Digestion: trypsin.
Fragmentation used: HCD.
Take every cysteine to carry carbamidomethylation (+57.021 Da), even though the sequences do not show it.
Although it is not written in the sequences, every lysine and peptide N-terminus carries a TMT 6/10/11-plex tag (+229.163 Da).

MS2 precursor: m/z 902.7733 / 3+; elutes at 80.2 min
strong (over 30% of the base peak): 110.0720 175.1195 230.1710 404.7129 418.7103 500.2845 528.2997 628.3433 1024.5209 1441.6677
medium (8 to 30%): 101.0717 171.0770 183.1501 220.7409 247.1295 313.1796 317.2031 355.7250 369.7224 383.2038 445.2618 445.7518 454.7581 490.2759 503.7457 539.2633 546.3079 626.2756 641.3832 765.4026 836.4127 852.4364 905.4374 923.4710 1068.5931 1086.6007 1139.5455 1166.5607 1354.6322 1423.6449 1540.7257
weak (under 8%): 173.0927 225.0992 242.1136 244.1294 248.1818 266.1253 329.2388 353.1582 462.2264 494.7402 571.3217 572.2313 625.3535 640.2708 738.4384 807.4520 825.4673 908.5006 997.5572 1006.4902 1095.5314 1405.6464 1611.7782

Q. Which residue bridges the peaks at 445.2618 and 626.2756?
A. They sit 181.0138 apart, and that matches threonine (T) with phosphorylation (residue mass 181.0140).

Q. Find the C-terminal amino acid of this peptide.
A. Arginine [R].

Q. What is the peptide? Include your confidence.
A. SQT[Phospho]PLSTAAVSSQDTASHGAPLDR
Reliability: 99%

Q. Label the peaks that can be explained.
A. 101.0717 imm. Q | 110.0720 imm. H | 173.0927 internal TA | 175.1195 y1 | 225.0992 internal SH | 230.1710 cleaved tag | 244.1294 internal TAA | 266.1253 internal HGA | 317.2031 b1 | 353.1582 internal ASHG | 383.2038 y7(2+) | 445.2618 b2 | 500.2845 y4 | 528.2997 b3-H3PO4 | 571.3217 y5 | 625.3535 b4-H3PO4 | 626.2756 b3 | 628.3433 y6 | 738.4384 b5-H3PO4 | 765.4026 y7 | 825.4673 b6-H3PO4 | 836.4127 b5 | 852.4364 y8 | 905.4374 b6-H2O | 923.4710 y9 | 997.5572 b8-H3PO4 | 1006.4902 b7-H2O | 1024.5209 y10 | 1068.5931 b9-H3PO4 | 1095.5314 b8 | 1139.5455 y11 | 1166.5607 b9 | 1354.6322 y13 | 1441.6677 y14 | 1540.7257 y15 | 1611.7782 y16

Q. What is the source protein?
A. Regulating synaptic membrane exocytosis protein 1 (Rims1, Q99NE5), residues 241 to 264.

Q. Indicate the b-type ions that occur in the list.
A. b1, b2, b3, b5, b8 and b9.

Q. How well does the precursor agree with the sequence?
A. Taking 902.7693 as the calculated m/z, the error equals +4.4 ppm.

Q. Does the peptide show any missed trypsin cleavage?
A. No site was missed.